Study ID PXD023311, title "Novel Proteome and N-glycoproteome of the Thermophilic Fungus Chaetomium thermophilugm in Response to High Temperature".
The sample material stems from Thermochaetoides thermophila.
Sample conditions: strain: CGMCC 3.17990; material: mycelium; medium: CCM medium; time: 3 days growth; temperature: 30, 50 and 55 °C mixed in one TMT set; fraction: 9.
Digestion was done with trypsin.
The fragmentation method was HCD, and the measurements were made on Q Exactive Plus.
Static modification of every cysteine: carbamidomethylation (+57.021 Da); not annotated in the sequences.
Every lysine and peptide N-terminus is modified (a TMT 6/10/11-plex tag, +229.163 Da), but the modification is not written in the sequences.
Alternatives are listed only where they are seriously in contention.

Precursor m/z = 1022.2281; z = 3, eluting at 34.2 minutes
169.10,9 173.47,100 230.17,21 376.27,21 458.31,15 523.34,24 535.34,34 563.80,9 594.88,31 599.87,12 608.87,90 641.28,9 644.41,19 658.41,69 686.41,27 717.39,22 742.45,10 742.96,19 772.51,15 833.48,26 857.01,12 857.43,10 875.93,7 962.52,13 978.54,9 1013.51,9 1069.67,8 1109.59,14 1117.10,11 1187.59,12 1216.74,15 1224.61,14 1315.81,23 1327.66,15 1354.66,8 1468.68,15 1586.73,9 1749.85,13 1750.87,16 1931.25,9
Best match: GQKPVTFVPALDEDFEFYFK (99%)
Molecular formula: C139[13C]12H221N26[15N]3O38 | Error: +1.9 ppm | Explained intensity: 62% | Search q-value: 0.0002 | From protein: Fatty acid synthase subunit beta (CTHT_0037750, G0S867) | Position in protein: 1025-1044
Ions assigned: y1 = 376.27 | y2 = 523.34 | y3 = 686.41 | y4 = 833.48 | y5 = 962.52 | y6 = 1109.59 | y7 = 1224.61 | y9 = 1468.68 | y12 = 1749.85 | b3 = 772.51 | b6 = 1069.67 | b6(2+) = 535.34 | b7 = 1216.74 | b7(2+) = 608.87 | b8 = 1315.81 | b8(2+) = 658.41 | b10(2+) = 742.45 | b14(2+) = 978.54 | b7-H2O(2+) = 599.87 | int. PA = 169.10 | int. PALDED = 641.28 | cleaved tag = 230.17 | y12 isotope = 1750.87